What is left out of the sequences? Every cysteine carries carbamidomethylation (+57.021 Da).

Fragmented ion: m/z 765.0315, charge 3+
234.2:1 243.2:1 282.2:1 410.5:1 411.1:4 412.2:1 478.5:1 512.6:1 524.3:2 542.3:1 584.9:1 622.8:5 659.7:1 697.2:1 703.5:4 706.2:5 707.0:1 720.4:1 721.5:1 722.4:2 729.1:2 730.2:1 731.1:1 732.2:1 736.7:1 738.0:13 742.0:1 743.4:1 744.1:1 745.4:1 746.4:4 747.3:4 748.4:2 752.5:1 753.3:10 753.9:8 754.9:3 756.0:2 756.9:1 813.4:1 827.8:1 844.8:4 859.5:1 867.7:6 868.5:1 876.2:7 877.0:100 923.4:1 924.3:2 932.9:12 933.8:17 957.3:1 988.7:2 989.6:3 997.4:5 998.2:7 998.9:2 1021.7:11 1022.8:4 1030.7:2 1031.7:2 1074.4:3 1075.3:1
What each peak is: 932.9 -> y16^2, 989.6 -> y17^2 +L, 1030.7 -> b18^2, 411.1 -> b4-H2O, 1021.7 -> b18-H2O^2, 412.2 -> b4-H2O 13C
Ranked matches:
- LDSLGLCPVSCSM(+15.99)EFIPHSK - 0.55
- WKCLCHACRPRAQVCYK - 0.10

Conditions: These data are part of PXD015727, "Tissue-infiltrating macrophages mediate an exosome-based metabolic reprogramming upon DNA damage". Material from Mus musculus was analysed. Sample details: run type: fraction series; material: bone marrow-derived macrophage conditioned medium; medium: serum-free medium; time: 24 hours culture; extract: SDS-PAGE gel slices, in-gel trypsin digest. The digestion used trypsin. The mass spectrometer was LTQ Orbitrap. Fragments were measured at unit resolution, so match them within 0.5 m/z.